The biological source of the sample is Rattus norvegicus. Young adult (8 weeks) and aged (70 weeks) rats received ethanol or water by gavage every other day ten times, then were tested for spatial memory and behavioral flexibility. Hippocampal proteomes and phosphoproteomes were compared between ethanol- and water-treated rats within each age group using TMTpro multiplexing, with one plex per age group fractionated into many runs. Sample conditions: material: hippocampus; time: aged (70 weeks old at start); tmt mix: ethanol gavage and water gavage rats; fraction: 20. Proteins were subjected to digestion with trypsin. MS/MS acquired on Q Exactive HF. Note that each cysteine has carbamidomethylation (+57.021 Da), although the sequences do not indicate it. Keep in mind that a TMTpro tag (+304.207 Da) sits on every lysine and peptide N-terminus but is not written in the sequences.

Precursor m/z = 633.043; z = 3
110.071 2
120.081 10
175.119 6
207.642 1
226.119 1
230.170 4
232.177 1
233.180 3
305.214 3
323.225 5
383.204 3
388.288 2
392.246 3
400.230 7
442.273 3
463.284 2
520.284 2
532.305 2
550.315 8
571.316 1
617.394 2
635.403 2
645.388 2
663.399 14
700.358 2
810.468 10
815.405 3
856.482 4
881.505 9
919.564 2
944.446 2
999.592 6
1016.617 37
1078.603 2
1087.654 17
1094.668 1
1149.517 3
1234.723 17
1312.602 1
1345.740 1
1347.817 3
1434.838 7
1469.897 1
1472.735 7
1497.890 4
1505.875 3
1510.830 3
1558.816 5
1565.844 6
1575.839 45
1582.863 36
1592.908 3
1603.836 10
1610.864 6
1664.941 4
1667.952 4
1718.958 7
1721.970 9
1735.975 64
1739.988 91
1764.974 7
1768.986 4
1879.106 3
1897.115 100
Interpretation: SASLFAPSKPQR, probability 99%
PTMs: only the fixed ones
Formula: C73[13C]14H143N19[15N]4O23
Calculated monoisotopic mass: 1896.1078 Da
Matched intensity: 44%
Backbone bonds with an ion: 9 of 11
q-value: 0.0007
Precursor neutral mass: 1896.107 Da
What each peak is: y1 (175.119); y3 (400.230); y5 (919.564); y6 (1016.617); y7 (1087.654); y8 (1234.723); y9 (1347.817); y10 (1434.838); y11 (1505.875); b1 (392.246); b2 (463.284); b3 (550.315); b4 (663.399); b5 (810.468); b6 (881.505); b9 (1497.890); y3-NH3 (383.204); y6-NH3 (999.592); b3-H2O (532.305); b4-H2O (645.388); a4 (635.403); a9 (1469.897); precursor (1897.115); internal PSK (617.394); imm(F) (120.081); cleaved tag (305.214)